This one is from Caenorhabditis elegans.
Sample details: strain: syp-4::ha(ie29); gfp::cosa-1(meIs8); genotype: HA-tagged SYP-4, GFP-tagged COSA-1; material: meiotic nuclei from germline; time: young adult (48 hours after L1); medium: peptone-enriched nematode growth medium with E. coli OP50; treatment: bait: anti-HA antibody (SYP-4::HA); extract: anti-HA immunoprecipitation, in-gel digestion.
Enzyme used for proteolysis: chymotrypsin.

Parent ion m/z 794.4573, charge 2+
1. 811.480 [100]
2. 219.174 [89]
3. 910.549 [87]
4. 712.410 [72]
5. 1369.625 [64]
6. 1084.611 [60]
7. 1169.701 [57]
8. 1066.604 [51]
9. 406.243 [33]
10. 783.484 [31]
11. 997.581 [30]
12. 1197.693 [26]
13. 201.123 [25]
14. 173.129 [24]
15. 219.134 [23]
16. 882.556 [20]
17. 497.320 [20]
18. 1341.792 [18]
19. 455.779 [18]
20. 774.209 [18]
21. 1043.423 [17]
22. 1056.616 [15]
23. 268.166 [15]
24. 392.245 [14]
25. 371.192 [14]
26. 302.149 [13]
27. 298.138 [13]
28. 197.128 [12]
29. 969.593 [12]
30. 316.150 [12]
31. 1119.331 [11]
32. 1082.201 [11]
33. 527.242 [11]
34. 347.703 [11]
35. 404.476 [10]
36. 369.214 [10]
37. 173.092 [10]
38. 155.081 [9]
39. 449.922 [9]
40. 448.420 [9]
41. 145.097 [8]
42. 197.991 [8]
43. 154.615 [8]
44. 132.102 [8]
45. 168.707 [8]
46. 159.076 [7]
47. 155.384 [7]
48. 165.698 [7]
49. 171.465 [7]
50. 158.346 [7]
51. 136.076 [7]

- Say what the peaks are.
  y1 at 132.102; int(TA-CO) at 145.097; int(TA-H2O) at 155.081; int(AS) at 159.076; int(TA) at 173.092; y2-H2O at 201.123; y2 at 219.134; b7++ at 406.243; b8++ at 455.779; b4 at 497.320; b6 at 712.410; a7 at 783.484; b7 at 811.480; a8 at 882.556; b8 at 910.549; b9 at 997.581; a10 at 1056.616; b10-H2O at 1066.604; b10 at 1084.611; a11 at 1169.701; b11 at 1197.693

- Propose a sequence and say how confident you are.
  NRIISQVVSSITASL - near certain

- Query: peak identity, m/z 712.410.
  m/z 712.410 corresponds to b6, i.e. the first 6 residues (NRIISQ), charge 1+.

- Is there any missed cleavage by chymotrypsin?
  None were missed.

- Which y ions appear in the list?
  y1 and y2.